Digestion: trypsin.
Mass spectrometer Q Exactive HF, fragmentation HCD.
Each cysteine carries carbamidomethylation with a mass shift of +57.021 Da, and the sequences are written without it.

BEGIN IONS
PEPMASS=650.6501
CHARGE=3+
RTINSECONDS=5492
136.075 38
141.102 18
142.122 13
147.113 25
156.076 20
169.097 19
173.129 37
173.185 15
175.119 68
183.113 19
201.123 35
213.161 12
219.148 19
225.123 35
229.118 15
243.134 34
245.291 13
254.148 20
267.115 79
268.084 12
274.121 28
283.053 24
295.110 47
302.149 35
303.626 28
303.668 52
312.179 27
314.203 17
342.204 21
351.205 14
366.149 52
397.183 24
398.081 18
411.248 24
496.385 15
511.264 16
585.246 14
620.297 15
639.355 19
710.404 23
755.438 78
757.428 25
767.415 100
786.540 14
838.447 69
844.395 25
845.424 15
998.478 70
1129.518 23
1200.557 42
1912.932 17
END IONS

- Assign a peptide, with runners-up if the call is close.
  M[+15.9949]FAASLLAMCAGAEVVHR
Confidence: almost certain

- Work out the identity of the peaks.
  [(173.129, "int SL-CO"), (175.119, "y1"), (183.113, "int SL-H2O"), (201.123, "int SL"), (229.118, "int EV"), (267.115, "a2"), (295.110, "b2"), (302.149, "b3-CH4SO"), (312.179, "y2"), (366.149, "b3"), (411.248, "y3"), (639.355, "y5"), (710.404, "y6"), (757.428, "b8-CH4SO"), (767.415, "y7"), (838.447, "y8"), (998.478, "y9"), (1129.518, "y10"), (1200.557, "y11")]